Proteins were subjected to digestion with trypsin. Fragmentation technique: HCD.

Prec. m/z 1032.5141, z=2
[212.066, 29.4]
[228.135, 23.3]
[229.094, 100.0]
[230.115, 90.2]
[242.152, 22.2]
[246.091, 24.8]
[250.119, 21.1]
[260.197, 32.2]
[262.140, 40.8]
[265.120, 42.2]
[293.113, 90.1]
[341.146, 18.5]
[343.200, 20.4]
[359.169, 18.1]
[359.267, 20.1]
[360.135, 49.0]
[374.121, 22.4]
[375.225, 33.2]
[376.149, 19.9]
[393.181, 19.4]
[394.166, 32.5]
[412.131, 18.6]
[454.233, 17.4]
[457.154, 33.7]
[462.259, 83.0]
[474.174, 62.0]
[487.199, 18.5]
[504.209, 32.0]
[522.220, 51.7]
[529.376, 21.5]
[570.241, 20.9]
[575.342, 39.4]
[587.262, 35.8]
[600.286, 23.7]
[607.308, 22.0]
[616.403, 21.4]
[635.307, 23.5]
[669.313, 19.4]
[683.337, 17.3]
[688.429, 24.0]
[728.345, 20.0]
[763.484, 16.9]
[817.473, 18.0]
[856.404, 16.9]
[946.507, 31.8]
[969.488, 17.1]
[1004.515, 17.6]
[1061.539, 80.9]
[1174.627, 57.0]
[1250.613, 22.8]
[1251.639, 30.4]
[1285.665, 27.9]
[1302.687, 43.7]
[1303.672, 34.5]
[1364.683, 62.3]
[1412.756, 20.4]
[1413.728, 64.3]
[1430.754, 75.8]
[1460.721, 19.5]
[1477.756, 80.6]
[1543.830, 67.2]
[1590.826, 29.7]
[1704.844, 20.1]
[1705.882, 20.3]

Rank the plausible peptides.
NNMNILNDEENFSGLVIK (confidence 0.99)

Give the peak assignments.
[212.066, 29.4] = b(2)-NH3
[228.135, 23.3] = unassigned
[229.094, 100.0] = b(2)
[230.115, 90.2] = unassigned
[242.152, 22.2] = unassigned
[246.091, 24.8] = unassigned
[250.119, 21.1] = unassigned
[260.197, 32.2] = y(2)
[262.140, 40.8] = unassigned
[265.120, 42.2] = unassigned
[293.113, 90.1] = unassigned
[341.146, 18.5] = unassigned
[343.200, 20.4] = unassigned
[359.169, 18.1] = unassigned
[359.267, 20.1] = y(3)
[360.135, 49.0] = b(3)
[374.121, 22.4] = internal DEE
[375.225, 33.2] = unassigned
[376.149, 19.9] = unassigned
[393.181, 19.4] = unassigned
[394.166, 32.5] = unassigned
[412.131, 18.6] = unassigned
[454.233, 17.4] = unassigned
[457.154, 33.7] = b(4)-NH3
[462.259, 83.0] = unassigned
[474.174, 62.0] = b(4)
[487.199, 18.5] = unassigned
[504.209, 32.0] = unassigned
[522.220, 51.7] = unassigned
[529.376, 21.5] = y(5)
[570.241, 20.9] = b(5)-NH3
[575.342, 39.4] = unassigned
[587.262, 35.8] = b(5)
[600.286, 23.7] = unassigned
[607.308, 22.0] = unassigned
[616.403, 21.4] = y(6)
[635.307, 23.5] = unassigned
[669.313, 19.4] = unassigned
[683.337, 17.3] = unassigned
[688.429, 24.0] = unassigned
[728.345, 20.0] = unassigned
[763.484, 16.9] = y(7)
[817.473, 18.0] = unassigned
[856.404, 16.9] = unassigned
[946.507, 31.8] = unassigned
[969.488, 17.1] = unassigned
[1004.515, 17.6] = unassigned
[1061.539, 80.9] = unassigned
[1174.627, 57.0] = unassigned
[1250.613, 22.8] = y(11)
[1251.639, 30.4] = unassigned
[1285.665, 27.9] = unassigned
[1302.687, 43.7] = unassigned
[1303.672, 34.5] = unassigned
[1364.683, 62.3] = y(12)
[1412.756, 20.4] = unassigned
[1413.728, 64.3] = unassigned
[1430.754, 75.8] = unassigned
[1460.721, 19.5] = y(13)-NH3
[1477.756, 80.6] = y(13)
[1543.830, 67.2] = unassigned
[1590.826, 29.7] = y(14)
[1704.844, 20.1] = unassigned
[1705.882, 20.3] = unassigned

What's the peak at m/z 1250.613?
m/z 1250.613, ion y(11), the last 11 residues (DEENFSGLVIK), charge 1+.

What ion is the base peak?
The peak at m/z 229.094 is the ion b(2), which here means the first 2 residues (NN), charge 1+.

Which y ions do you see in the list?
y2, y3, y5, y6, y7, y11, y12, y13 and y14.

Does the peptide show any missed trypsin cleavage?
The peptide contains none.